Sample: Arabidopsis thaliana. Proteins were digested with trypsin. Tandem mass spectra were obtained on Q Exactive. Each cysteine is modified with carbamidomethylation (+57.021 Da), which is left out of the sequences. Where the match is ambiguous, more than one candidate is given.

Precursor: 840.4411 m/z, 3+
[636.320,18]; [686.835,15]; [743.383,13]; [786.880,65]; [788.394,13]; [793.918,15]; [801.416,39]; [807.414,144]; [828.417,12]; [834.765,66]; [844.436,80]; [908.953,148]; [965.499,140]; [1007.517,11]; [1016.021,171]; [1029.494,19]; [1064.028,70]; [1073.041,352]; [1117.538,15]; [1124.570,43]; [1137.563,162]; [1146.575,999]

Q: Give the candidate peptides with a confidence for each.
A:
- VKFNTLETTLTHSSGPASYGRPR - 0.99

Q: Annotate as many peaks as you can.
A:
y12²⁺	636.320
y13²⁺	686.835
y14²⁺	743.383
y15²⁺	793.918
y16²⁺	844.436
y17²⁺	908.953
y18²⁺	965.499
y19²⁺	1016.021
y20²⁺	1073.041
y21²⁺	1146.575
y22³⁺	807.414
b21²⁺	1124.570
y11-NH3	1117.538
y19-NH3²⁺	1007.517
y20-H2O²⁺	1064.028
y21-H2O²⁺	1137.563
prec-NH3³⁺	834.765